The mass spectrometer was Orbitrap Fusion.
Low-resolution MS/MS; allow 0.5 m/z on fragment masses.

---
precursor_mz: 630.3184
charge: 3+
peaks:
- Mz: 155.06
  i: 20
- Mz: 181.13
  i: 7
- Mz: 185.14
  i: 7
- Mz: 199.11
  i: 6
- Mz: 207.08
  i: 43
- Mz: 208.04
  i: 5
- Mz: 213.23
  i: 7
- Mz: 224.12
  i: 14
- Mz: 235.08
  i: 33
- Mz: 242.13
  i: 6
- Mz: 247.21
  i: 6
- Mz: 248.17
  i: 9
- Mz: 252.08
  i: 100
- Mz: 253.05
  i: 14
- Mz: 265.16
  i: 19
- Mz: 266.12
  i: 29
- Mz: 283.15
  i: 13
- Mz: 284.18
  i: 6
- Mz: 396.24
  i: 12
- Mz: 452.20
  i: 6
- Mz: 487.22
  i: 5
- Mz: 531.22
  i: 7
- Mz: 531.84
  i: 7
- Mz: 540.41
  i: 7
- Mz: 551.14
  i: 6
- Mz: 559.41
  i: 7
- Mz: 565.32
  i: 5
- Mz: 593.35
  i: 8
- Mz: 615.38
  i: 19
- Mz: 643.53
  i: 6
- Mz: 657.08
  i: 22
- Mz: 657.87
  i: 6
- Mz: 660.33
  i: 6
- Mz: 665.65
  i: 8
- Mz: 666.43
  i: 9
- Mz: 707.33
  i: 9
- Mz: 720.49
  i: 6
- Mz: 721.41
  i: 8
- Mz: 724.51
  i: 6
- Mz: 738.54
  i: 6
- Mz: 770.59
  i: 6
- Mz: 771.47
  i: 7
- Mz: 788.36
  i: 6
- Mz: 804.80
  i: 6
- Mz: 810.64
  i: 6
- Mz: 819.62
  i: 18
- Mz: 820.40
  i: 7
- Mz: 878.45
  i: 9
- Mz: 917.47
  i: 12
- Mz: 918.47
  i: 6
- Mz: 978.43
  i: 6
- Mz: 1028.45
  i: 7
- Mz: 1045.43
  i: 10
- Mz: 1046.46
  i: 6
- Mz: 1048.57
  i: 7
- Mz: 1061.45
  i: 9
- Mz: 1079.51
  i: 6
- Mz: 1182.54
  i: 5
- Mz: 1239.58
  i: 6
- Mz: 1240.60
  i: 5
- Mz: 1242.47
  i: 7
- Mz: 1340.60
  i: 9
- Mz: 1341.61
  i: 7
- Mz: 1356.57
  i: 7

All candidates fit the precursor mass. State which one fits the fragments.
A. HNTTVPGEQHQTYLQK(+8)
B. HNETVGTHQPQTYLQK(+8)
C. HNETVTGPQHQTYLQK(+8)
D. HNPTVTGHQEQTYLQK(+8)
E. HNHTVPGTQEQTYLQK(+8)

Pick D, HNPTVTGHQEQTYLQK(+8).

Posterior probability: 99%
Fragment assignments: y1 = 155.06 | y2 = 283.15 | y3 = 396.24 | y4 = 559.41 | y5 = 660.33 | y6 = 788.36 | y7 = 917.47 | y8 = 1045.43 | y9 = 1182.54 | y10 = 1239.58 | y11 = 1340.60 | y12++ = 720.49 | y14++ = 819.62 | b2 = 252.08 | b7 = 707.33 | b10++ = 551.14 | b11++ = 615.38 | b12++ = 665.65 | y2-H2O = 265.16 | y2-NH3 = 266.12 | y8-NH3 = 1028.45 | b2-NH3 = 235.08 | b5-H2O = 531.22 | a2 = 224.12 | b12-H2O++ or b12-NH3++ = 657.08 | y7 iso1 = 918.47 | y8 iso1 = 1046.46 | y10 iso1 = 1240.60 | y11 iso1 = 1341.61